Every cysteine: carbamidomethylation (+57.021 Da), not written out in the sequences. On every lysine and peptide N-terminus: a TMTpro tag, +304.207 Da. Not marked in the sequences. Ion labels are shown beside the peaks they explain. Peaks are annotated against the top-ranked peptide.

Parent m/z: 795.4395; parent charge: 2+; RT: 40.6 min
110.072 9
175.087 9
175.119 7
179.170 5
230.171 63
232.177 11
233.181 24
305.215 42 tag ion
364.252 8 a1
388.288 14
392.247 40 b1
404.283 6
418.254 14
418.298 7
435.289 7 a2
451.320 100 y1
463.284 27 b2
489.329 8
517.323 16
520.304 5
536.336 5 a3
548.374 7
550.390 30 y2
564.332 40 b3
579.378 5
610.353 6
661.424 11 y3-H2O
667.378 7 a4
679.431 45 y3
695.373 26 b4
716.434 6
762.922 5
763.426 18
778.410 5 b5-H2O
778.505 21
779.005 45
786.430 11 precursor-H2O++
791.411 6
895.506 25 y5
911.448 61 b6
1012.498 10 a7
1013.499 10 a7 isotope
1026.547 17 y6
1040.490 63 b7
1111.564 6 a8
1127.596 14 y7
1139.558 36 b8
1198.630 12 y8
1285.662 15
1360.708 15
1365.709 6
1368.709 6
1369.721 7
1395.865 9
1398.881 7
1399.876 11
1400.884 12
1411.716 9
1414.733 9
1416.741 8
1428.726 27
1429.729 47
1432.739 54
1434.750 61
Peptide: SATMTDEVK [high, 99%]
Modifications: only the fixed ones; Elemental formula: C55[13C]14H118N12[15N]4O23S; Calculated monoisotopic mass: 1588.8628 Da; Mass error: +1.1 ppm; Cleavages seen: 7 of 8; From protein: Probable ATP-dependent RNA helicase DDX27 (DDX27, Q96GQ7); Neutral mass: 1588.864 Da; Residues whose order the peaks leave open: T5-D6

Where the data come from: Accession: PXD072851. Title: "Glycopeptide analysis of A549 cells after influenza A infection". Sample conditions: organism: Homo sapiens; influenza A virus; strain: A549; material: cells; fraction: F13. Digested with trypsin. MS/MS fragmentation: HCD.